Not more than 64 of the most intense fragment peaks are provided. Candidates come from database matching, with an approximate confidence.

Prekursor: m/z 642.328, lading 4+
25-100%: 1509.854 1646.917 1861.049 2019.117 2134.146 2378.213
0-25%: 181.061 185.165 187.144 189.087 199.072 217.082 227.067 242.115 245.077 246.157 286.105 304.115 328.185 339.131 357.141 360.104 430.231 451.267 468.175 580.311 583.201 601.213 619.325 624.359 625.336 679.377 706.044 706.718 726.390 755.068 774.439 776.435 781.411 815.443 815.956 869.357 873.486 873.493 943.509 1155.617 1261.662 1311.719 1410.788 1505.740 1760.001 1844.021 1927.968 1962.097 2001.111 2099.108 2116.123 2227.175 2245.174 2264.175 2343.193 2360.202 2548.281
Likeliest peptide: STDEDGTTIHVVRPGQPPVEIYR [0.99]
Modifications: none
Molecular formula: C111H176N32O38
Calculated monoisotopic mass: 2565.2823 Da
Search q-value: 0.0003
Species: Streptomyces rimosus
Precursor neutral mass: 2565.283 Da
Residues the ladder does not order: S1-T2, P14-Q16, I21-R23
Ion assignments:
ion	m/z
y3 +IYR	451.27
y4 +E	580.31
y5 +V	679.38
y6 +P	776.44
y7 +P	873.49
y10 +PGQ	1155.62
y11 +R	1311.72
y12 +V	1410.79
y13 +V	1509.85
y14 +H	1646.92
y15 +I	1760.00
y16 +T	1861.05
y17 +T	1962.10
y18 +G	2019.12
y19 +D	2134.15
y20^3 +E	755.07
y21 +D	2378.21
b2 +ST	189.09
b3 +D	304.12
y14-NH3^2	815.44
y16-NH3	1844.02
y18-H2O	2001.11
y19-H2O	2116.12
y20-H2O	2245.17
y21-H2O	2360.20
b3-H2O	286.11
TD-H2O internal	199.07
TD internal	217.08
DE-H2O internal	227.07
DE internal	245.08
DED internal	360.10

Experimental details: The sample was sourced from Streptomyces rimosus subsp. rimosus. Conditions of this sample: material: cells. The proteins had been digested by trypsin. Instrument of acquisition: Q Exactive HF. Fragment peaks have been charge-reduced to 1+ wherever their charge could be determined.